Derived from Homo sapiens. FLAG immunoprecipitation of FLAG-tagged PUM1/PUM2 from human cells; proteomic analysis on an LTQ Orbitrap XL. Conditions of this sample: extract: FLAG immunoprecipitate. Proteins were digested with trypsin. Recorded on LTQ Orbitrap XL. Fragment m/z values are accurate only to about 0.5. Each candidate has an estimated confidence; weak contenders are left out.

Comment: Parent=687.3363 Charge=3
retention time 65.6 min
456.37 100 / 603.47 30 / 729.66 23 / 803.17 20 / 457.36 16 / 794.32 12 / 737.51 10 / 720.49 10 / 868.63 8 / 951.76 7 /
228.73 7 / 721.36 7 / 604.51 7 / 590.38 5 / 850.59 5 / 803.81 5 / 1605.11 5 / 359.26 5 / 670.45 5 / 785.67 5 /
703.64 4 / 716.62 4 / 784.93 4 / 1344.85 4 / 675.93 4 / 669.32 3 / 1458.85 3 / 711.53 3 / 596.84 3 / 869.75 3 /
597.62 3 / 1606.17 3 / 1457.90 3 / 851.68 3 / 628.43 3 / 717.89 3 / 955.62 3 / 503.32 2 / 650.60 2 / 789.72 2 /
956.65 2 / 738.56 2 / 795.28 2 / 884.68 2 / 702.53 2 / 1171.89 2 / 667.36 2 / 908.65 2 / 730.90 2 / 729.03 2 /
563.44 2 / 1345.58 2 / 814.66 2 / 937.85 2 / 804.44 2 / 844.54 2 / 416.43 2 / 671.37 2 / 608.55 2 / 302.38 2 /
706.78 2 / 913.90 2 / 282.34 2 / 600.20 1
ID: SASSTSSLFSSSSQLFPPSR [0.99]
Chemical formula: C88H138N24O33 | Calculated monoisotopic mass: 2058.9858 Da | Mass error: +0.6 ppm | Bonds covered: 7 of 19 | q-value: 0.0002 | Protein match: Pumilio homolog 2 (PUM2, Q8TB72) | Residues whose order the peaks leave open: S1-A2, S3-L8, S11-Q14, P17-R20
Peak annotations: y4+ at 456.37, y4++ at 228.73, y5+ at 603.47, y6+ at 716.62, y11++ at 596.84, y12++ at 670.45, y18++ at 951.76, b9+ at 868.63, b10+ at 955.62, b14+ at 1344.85, b15+ at 1457.90, b15++ at 729.66, b16++ at 803.17, b6-H2O+ at 503.32, b7-H2O+ at 590.38, b9-H2O+ at 850.59, b15-H2O++ at 720.49, b16-H2O++ at 794.32, y4+ isotope at 457.36, y5+ isotope at 604.51, b9+ isotope at 869.75